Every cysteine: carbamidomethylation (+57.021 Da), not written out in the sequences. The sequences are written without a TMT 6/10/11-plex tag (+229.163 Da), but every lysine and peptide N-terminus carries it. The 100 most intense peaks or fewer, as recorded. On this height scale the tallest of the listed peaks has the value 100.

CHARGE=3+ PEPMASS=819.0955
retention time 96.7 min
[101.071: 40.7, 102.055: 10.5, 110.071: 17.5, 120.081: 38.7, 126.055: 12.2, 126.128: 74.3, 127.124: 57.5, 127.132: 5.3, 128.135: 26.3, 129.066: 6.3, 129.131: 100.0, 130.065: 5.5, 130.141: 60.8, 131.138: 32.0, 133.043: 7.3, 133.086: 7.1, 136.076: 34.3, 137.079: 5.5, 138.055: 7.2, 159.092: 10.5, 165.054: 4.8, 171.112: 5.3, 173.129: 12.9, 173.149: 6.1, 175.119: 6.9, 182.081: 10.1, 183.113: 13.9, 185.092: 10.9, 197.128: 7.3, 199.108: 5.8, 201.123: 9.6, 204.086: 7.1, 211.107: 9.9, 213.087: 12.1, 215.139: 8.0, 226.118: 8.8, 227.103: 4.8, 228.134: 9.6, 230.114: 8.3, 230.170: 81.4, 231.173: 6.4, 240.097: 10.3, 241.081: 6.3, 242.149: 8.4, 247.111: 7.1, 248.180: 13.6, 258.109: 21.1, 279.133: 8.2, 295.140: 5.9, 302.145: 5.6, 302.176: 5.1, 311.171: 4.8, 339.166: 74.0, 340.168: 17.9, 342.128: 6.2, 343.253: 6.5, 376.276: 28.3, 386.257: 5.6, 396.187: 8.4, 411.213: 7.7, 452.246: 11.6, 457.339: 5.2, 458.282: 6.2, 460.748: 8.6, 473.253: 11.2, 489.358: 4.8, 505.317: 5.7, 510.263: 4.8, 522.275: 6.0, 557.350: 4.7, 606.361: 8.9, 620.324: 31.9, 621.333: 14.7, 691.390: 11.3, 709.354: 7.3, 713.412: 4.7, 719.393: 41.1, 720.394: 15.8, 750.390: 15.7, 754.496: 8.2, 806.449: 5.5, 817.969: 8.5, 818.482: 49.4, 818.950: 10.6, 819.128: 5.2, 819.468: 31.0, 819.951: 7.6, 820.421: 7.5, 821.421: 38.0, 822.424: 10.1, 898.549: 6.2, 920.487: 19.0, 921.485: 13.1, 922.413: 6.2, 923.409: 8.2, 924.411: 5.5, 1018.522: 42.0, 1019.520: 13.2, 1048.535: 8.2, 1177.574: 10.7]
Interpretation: EYVEAVQEFIPDEATEK, 99%
Molecular formula: C105[13C]8H173N21[15N]2O37 | Cleavages seen: 11 of 16 | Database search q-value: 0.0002 | Protein: Secretoglobin family 2A member 2 (F6RVI6) | Neutral mass: 2454.265 Da | Order not fixed by the main ion series: E1-Y2, V3-E4, F9-I10, P11-D12, E13-A14
Peak annotations:
- imm(Q), 101.071
- imm(E), 102.055
- imm(F), 120.081
- reporter ion, 126.128
- reporter ion, 127.124
- reporter ion, 127.132
- reporter ion, 128.135
- reporter ion, 129.131
- reporter ion, 130.141
- reporter ion, 131.138
- imm(Y), 136.076
- imm(Y) M+1, 137.079
- whole tag, 230.170
- whole tag M+1, 231.173
- int PDE, 342.128
- y1+, 376.276
- y2+, 505.317
- b2+, 522.275
- y3+, 606.361
- b4+, 750.390
- y5+, 806.449
- b5+, 821.421
- b5+ M+1, 822.424
- b6+, 920.487
- b6+ M+1, 921.485
- y7+, 1018.522
- y7+ M+1, 1019.520
- b7+, 1048.535
- b8+, 1177.574

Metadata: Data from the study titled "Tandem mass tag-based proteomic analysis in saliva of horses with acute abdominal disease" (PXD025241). Organism(s): Equus caballus. Sample conditions: material: saliva; mixed conditions: acute abdominal disease and healthy horses with pooled internal standard. The sample was digested using trypsin. Mass spectrometer used: Q Exactive Plus.